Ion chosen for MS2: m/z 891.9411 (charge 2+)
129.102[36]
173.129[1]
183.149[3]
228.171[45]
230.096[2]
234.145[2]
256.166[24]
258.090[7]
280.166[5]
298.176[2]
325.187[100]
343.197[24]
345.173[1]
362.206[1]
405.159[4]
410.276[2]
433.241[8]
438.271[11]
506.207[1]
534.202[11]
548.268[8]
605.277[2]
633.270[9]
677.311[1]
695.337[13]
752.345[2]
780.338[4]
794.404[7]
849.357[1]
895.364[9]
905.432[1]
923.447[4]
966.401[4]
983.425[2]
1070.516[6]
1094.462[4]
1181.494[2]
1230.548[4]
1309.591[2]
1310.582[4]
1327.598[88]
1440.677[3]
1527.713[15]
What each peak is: a_1 129.102, a_2 228.171, int PC[+57.0215]-CO 230.096, y_2 234.145, b_2 256.166, int PC[+57.0215] 258.090, int SIP-H2O 280.166, int SIP 298.176, b_3-H2O 325.187, b_3 343.197, y_3-NH3 345.173, y_3 362.206, int PC[+57.0215]F 405.159, y_4 433.241, b_4-H2O 438.271, int PC[+57.0215]FE 534.202, y_5 548.268, int PC[+57.0215]FEV 633.270, y_6 695.337, int PC[+57.0215]FEVF 780.338, y_7 794.404, y_8-H2O 905.432, y_8 923.447, y_9 1070.516, y_10 1230.548, y_11-H2O 1309.591, y_11-NH3 1310.582, y_11 1327.598, y_12 1440.677, y_13 1527.713
ID: [+57.0215]-VVSIPC[+57.0215]FEVFDAQSK (confidence 70%)
Neutral mass: 1781.868 Da

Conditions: Organism of origin: Verticillium dahliae JR2. Recorded for this sample: strain: JR2; material: mycelium; medium: simulated xylem medium; time: 2 days; extract: GFP pull-down eluate. Cleavage enzyme: trypsin. What were the spectra measured on? Q Exactive HF. Processing: isotope clusters collapsed and converted to charge 1; other peaks left as measured.